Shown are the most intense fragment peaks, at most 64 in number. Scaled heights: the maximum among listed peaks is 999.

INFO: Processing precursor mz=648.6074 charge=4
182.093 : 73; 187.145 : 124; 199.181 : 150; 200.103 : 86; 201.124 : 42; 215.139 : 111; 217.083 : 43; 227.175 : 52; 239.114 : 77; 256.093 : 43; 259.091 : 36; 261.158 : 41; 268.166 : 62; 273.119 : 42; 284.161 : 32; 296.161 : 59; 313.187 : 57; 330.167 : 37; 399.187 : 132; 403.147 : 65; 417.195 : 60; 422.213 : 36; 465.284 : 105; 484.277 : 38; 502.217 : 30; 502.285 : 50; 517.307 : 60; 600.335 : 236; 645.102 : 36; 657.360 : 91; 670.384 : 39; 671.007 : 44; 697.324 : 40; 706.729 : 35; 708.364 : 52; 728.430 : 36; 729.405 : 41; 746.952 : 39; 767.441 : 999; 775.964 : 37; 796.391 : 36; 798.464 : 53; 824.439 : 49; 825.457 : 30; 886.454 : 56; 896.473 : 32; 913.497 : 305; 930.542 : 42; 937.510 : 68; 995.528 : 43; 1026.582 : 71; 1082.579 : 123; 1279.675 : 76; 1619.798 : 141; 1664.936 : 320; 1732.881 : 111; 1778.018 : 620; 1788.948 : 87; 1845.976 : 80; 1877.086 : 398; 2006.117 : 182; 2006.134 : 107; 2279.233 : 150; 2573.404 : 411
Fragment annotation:
261.158: y2 +NK
600.335: y5 +PEL
728.430: y6 +K
465.284: y12^3
746.952: y13^2 +V
1664.936: y14 +D(cam)
1778.018: y15 +I
1877.086: y16 +V
2006.134: y17 +E
2279.233: y20 +GSE
200.103: b2 +QA
313.187: b3 +I
930.542: y16-17^2
182.093: b2-18
296.161: b3-17
697.324: b7-18
796.391: b8-18
1619.798: b15-18
1732.881: b16-18
1845.976: b17-18
403.147: internal GSEE
484.277: internal VID(cam)V
Best hit: QAIGSEEVID(cam)VRPADLIKPELNK [0.65]; alternatively QAIGSEEVIDVRPAD(cam)LIKPELNK [0.10]
Neutral mass: 2590.400 Da

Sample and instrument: The sample originates from Pseudomonas aeruginosa BWHPSA046. Sample details: strain: PAO1; material: total cell lysate; extract: streptavidin enrichment of desthiobiotin-clicked proteins. Protease: trypsin. Instrument: Q Exactive Plus. Peaks come from MaxQuant's processed lists, in which most multiply charged fragments are given as 1+.